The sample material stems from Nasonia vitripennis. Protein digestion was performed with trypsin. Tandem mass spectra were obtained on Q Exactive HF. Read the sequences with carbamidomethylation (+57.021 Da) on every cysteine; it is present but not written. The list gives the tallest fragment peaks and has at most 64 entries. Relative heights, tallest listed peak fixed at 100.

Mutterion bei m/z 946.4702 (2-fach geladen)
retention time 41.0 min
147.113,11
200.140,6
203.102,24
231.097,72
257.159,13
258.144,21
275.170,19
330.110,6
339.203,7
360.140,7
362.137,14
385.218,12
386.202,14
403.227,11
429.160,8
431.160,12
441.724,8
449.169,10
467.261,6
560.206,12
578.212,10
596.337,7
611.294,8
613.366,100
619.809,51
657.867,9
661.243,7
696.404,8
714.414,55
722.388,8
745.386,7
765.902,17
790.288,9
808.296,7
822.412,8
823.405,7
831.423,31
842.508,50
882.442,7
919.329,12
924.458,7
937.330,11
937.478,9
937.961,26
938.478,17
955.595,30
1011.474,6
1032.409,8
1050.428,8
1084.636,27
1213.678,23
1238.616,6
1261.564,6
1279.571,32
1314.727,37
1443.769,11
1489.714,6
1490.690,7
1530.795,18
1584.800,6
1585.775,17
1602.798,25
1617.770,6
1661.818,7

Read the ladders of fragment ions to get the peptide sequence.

The precursor is at m/z 946.4702, its charge is 2+, and its neutral mass is 1890.926 Da.

y ladder from the C-terminus, baseline water + proton = 19.018:
y1 147.113: +128.095 = K
y2 275.170: +128.057 = Q
y3 403.227: +128.057 = Q
y5 613.366: +210.139 = maybe L/I + P; order not shown
y6 714.414: +101.048 = T
y7 842.508: +128.094 = K
y8 955.595: +113.087 = L/I
y9 1084.636: +129.041 = E
y10 1213.678: +129.042 = E
y11 1314.727: +101.049 = T
y12 1443.769: +129.042 = E
y13 1530.795: +87.026 = S
From: last y ion; to: whole peptide (MH+); difference: 361.14 = an open gap

Beginning at a proton (1.007), read the b ions from the N-terminus:
b2 231.097: +230.090 = maybe E + T, or M + V; order not shown
b3 362.137: +131.040 = M
b4 449.169: +87.032 = S
b5 578.212: +129.043 = E
b7 808.296: +230.084 = maybe E + T; order not shown
b9 1050.428: +242.132 = maybe E + L/I, or K + N; order not shown
b11 1279.571: +229.143 = maybe K + T; order not shown
b13 1489.714: +210.143 = maybe L/I + P; order not shown
b14 1617.770: +128.056 = Q
Step from the final b ion to the whole peptide (MH+ - H2O): 256.15 = maybe K + Q; order not shown

What the steps support is (230.090 Da)MSETEELKT(210.143 Da)QQK; they leave the rest open. I and L are not distinguished.

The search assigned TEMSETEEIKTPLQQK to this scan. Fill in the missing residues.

230.090 Da is TE, whose residues add up to 230.090.
210.143 Da is PL, whose residues add up to 210.137.
Whole peptide: calculated 1890.924 Da, measured 1890.926.

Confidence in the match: firm, 99%
What each peak is:
147.113  y1
203.102  a2
231.097  b2
257.159  y2-18
258.144  y2-17
275.170  y2
339.203  internal PLQ
360.140  internal ETE
362.137  b3
385.218  y3-18
386.202  y3-17
403.227  y3
431.160  b4-18
449.169  b4
467.261  internal PLQQ
560.206  b5-18
578.212  b5
596.337  y5-17
613.366  y5
657.867  y11(2+)
661.243  b6-18
696.404  y6-18
714.414  y6
722.388  y12(2+)
765.902  y13(2+)
790.288  b7-18
808.296  b7
822.412  y14-18(2+)
831.423  y14(2+)
842.508  y7
919.329  b8-18
937.961  prec-17(2+)
955.595  y8
1032.409  b9-18
1050.428  b9
1084.636  y9
1213.678  y10
1261.564  b11-18
1279.571  b11
1314.727  y11
1443.769  y12
1489.714  b13
1530.795  y13
1617.770  b14